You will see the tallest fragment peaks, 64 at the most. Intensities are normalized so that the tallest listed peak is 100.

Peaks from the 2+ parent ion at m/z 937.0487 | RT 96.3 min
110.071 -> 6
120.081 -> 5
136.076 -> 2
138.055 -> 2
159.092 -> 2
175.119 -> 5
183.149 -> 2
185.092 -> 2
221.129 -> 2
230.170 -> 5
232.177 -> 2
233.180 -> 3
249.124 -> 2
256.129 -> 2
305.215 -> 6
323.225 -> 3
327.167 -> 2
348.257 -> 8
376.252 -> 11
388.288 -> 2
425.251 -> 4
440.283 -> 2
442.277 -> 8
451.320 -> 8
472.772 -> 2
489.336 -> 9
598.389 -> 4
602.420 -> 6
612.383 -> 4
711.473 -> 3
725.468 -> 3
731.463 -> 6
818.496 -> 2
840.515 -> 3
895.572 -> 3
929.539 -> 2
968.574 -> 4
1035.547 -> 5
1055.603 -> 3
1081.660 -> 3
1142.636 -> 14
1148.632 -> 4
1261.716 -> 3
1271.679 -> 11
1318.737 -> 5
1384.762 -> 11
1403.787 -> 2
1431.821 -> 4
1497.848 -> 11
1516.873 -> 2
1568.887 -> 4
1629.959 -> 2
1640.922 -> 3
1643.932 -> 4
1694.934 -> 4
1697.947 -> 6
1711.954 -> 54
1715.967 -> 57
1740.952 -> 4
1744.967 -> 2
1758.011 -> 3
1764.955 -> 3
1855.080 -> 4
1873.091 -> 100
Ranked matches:
* [+304.2071]-ALLESC[+57.0215]GLLGLPLGR [secure]
Mods: a TMTpro tag on the N-terminus and carbamidomethylation on C6
Cleavages seen: 12 of 14
Protein match: IQ motif and SEC7 domain-containing protein 3 (Iqsec3, Q76M68)
Measured neutral mass: 1872.083 Da
Ions assigned: 1873.091 -> prec, 1142.636 -> y11, 1271.679 -> y12, 376.252 -> b1, 1384.762 -> y13, 1497.848 -> y14, 489.336 -> b2, 442.277 -> y4, 348.257 -> a1, 731.463 -> b4, 602.420 -> b3, 305.215 -> tag ion, 175.119 -> y1, 1035.547 -> b7, 1318.737 -> b10, 1148.632 -> b8, 425.251 -> y4-NH3, 612.383 -> y6, 1431.821 -> b11, 895.572 -> y9, 1055.603 -> y10, 1261.716 -> b9, 725.468 -> y7, 818.496 -> b5

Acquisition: Species of origin: Rattus norvegicus. Sample details: material: hippocampus; time: aged (70 weeks old at start); tmt mix: ethanol gavage and water gavage rats; fraction: 20. The proteins had been digested by trypsin. Mass spectrometer used: Q Exactive HF.